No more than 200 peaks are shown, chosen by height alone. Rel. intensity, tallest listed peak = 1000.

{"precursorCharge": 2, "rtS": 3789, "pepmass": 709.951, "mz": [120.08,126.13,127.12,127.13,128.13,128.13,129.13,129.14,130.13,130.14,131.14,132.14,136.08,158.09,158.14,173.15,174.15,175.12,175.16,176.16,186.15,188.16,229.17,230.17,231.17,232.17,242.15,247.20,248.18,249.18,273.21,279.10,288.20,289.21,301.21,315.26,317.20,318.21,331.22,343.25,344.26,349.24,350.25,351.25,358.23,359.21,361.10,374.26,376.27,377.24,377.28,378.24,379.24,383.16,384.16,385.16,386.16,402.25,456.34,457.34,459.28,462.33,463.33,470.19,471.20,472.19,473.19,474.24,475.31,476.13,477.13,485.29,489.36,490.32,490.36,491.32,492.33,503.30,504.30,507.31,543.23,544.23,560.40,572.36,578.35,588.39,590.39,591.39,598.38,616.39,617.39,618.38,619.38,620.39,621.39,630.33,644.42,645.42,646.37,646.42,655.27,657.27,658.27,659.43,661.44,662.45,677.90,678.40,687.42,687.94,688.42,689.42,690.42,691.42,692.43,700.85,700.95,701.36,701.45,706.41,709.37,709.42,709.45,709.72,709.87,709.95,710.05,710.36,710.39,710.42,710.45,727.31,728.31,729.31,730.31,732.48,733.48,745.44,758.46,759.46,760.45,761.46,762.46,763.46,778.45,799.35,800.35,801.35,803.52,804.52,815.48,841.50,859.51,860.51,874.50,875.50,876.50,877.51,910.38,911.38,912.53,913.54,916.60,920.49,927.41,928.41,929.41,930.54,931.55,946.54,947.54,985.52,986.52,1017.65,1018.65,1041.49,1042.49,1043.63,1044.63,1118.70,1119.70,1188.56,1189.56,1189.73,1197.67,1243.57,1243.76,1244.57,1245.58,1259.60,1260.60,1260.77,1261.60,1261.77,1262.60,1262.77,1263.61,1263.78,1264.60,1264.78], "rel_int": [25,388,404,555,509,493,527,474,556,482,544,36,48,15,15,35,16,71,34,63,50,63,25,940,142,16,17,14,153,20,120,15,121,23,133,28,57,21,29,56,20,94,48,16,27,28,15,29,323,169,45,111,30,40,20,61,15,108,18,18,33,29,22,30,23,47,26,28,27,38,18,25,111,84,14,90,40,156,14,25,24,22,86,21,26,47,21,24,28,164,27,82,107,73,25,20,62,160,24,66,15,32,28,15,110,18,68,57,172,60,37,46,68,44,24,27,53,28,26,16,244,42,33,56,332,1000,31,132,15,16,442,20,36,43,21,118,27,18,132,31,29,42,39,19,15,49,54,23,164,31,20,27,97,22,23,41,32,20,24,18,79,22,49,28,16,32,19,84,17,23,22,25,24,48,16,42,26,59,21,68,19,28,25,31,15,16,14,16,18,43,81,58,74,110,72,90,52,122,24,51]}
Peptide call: [+229.1629]-ATTLAATAIK[+229.1629]
How sure: 99%
Modifications: a TMT 6/10/11-plex tag on the N-terminus and a TMT 6/10/11-plex tag on K10; Elemental formula: C58[13C]8H117N13[15N]2O18; Cleavages seen: 9 of 9; Source protein: IP01388p (CG6911, Q9W4F9); Position in protein: 432-441; Organism: Drosophila melanogaster; Order not shown by the fragments: none
Peaks accounted for: 126.13: reporter, 127.12: reporter, 127.13: reporter, 128.13: reporter, 128.13: reporter, 129.13: reporter, 129.14: reporter, 130.13: reporter, 130.14: reporter, 131.14: reporter, 132.14: reporter isotope, 230.17: intact tag, 231.17: intact tag isotope, 232.17: intact tag 2nd isotope, 273.21: a1, 301.21: b1, 358.23: y5-NH3^2+, 374.26: a2, 376.27: y1, 377.28: y1 isotope, 402.25: b2, 475.31: a3, 485.29: b3-H2O, 489.36: y2, 490.36: y2 isotope, 503.30: b3, 504.30: b3 isotope, 560.40: y3, 588.39: a4, 598.38: b4-H2O, 616.39: b4, 617.39: b4 isotope, 644.42: y4-NH3, 659.43: a5, 661.44: y4, 662.45: y4 isotope, 687.42: b5, 688.42: b5 isotope, 700.95: precursor-H2O^2+, 701.45: precursor-H2O^2+ isotope, 709.95: precursor^2+, 732.48: y5, 733.48: y5 isotope, 758.46: b6, 759.46: b6 isotope, 803.52: y6, 804.52: y6 isotope, 841.50: b7-H2O, 859.51: b7, 860.51: b7 isotope, 912.53: b8-H2O, 913.54: b8-H2O isotope, 916.60: y7, 930.54: b8, 931.55: b8 isotope, 1017.65: y8, 1018.65: y8 isotope, 1043.63: b9, 1044.63: b9 isotope, 1118.70: y9, 1119.70: y9 isotope

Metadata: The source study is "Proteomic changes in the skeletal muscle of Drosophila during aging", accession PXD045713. Organism of origin: Drosophila melanogaster. Sample details: run type: fraction series; strain: w1118; material: thorax (skeletal muscle), male; mixed conditions: age 1 week and 8 weeks; fraction: 3. The proteins were cleaved with trypsin. Peptides were fragmented with HCD and the spectra were recorded on Orbitrap Fusion.